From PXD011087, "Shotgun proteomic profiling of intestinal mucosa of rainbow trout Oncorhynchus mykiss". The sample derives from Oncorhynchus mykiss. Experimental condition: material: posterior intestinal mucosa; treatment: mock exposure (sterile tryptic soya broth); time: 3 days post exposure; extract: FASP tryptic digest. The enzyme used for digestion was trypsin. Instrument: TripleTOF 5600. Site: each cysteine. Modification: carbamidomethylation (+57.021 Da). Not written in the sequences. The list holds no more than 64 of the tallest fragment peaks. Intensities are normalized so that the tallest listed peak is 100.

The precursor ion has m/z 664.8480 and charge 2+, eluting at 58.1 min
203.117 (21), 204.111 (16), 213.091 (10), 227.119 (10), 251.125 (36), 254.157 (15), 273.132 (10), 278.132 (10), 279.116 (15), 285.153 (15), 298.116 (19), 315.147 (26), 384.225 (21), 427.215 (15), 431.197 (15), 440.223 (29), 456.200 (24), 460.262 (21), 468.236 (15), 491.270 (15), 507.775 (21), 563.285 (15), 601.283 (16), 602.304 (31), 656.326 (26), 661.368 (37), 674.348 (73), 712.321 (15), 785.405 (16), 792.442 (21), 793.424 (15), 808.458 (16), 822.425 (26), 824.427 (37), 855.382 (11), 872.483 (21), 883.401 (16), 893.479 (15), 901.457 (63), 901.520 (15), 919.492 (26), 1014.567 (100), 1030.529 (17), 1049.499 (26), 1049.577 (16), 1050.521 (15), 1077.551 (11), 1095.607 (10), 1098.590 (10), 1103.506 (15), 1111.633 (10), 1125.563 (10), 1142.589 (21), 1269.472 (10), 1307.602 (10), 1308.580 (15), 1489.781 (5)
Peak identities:
- y9, 1014.567
- y5, 674.348
- y8, 901.457
- b2, 315.147
- precursor-NH3++, 656.326
- y10, 1142.589
- y9++, 507.775
- b2-NH3, 298.116
- y10-NH3++, 563.285
- y10-NH3, 1125.563
Assignment: WQLGGLHFSQR
Confidence: very likely
Alternatives: none found
Modified residues: none | Formula: C61H89N19O15 | Measured neutral mass: 1327.681 Da | Residues whose order the peaks leave open: G4-L6, H7-R11